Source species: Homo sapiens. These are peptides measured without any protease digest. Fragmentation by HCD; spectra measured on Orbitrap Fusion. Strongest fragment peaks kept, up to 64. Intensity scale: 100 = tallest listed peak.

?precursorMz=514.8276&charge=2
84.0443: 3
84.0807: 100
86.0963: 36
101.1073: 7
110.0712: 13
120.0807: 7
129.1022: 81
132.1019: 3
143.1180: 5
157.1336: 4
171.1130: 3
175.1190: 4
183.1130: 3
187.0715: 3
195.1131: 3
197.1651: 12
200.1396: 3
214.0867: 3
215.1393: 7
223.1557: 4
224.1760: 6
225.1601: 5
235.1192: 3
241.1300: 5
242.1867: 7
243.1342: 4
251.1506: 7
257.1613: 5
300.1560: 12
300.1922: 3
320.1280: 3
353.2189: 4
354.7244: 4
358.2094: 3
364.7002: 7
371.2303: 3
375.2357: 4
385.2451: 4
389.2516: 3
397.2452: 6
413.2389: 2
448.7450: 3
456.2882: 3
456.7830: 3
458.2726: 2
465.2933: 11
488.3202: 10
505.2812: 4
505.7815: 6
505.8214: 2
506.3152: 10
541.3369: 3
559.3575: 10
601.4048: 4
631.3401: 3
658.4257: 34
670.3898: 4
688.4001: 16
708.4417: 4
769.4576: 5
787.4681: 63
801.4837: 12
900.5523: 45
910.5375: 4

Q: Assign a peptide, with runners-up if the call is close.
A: KLEGIITRV (prob. 99%)

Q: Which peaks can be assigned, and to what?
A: 375.2357 = y3 | 488.3202 = y4 | 601.4048 = y5 | 658.4257 = y6 | 787.4681 = y7 | 900.5523 = y8 | 242.1867 = b2 | 371.2303 = b3 | 541.3369 = b5 | 456.2882 = b8 2+ | 257.1613 = y2-NH3 | 358.2094 = y3-NH3 | 769.4576 = y7-H2O | 224.1760 = b2-H2O | 225.1601 = b2-NH3 | 353.2189 = b3-H2O | 101.1073 = a1 | 505.8214 = parent-H2O 2+ | 506.3152 = parent-NH3 2+ | 300.1560 = internal LEG | 385.2451 = internal GIIT | 413.2389 = internal LEGI | 84.0443 = immonium E-H2O | 84.0807 = immonium K-NH3 | 86.0963 = immonium L/I

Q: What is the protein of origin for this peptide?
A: Structural maintenance of chromosomes protein 3 (SMC3, Q9UQE7), residues 820 to 828.

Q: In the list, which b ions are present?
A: b2, b3, b5 and b8.

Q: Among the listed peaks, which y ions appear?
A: y3, y4, y5, y6, y7 and y8.

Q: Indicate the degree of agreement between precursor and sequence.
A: A theoretical m/z of 514.8268 puts the error at +1.6 ppm.